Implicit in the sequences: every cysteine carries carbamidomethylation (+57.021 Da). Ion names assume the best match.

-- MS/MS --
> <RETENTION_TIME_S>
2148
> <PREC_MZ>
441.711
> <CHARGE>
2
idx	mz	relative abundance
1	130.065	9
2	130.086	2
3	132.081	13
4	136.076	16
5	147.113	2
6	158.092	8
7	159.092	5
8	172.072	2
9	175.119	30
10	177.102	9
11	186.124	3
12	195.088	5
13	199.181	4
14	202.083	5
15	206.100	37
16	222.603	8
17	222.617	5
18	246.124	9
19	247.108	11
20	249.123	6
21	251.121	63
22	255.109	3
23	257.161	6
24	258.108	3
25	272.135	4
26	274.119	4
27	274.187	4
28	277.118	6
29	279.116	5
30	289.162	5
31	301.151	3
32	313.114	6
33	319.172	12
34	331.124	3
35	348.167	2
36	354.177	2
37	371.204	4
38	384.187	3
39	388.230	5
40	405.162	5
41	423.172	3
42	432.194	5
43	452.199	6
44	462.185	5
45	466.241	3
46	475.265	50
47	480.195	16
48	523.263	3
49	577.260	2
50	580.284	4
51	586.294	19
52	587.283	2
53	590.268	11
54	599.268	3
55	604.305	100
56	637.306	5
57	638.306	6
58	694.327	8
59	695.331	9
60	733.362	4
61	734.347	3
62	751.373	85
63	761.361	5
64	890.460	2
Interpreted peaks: y1 175.119, y2 274.187, y3 388.230, y4 475.265, y5 604.305, y6 751.373, b2 279.116, y1-NH3 158.092, y2-NH3 257.161, y3-NH3 371.204, y5-H2O 586.294, y5-NH3 587.283, y6-H2O 733.362, y6-NH3 734.347, a2 251.121, int. SN 202.083, int. FE-CO 249.123, int. FE 277.118, int. SNV 301.151, int. ESN-H2O 313.114, int. ESN 331.124
Sequence: MFESNVR - firm
Modifications: none; Elemental formula: C37H59N11O12S; Explained intensity: 60%; Species: Cajanus cajan; Observed mass: 881.407 Da; Residues whose order the peaks leave open: none
Probable co-eluting peptide: HGGGGGGFGGGGFGSR (3+), giving b2 195.088, y3 319.172, b6 423.172, y4 466.241, b7 480.195, y5 523.263, y6 580.284, y7 637.306, y8 694.327

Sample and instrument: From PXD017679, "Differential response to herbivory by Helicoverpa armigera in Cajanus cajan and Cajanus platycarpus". Sample species: Cajanus cajan. Recorded for this sample: material: leaf. Proteins were cut into peptides with trypsin. The instrument in this experiment was Q Exactive HF.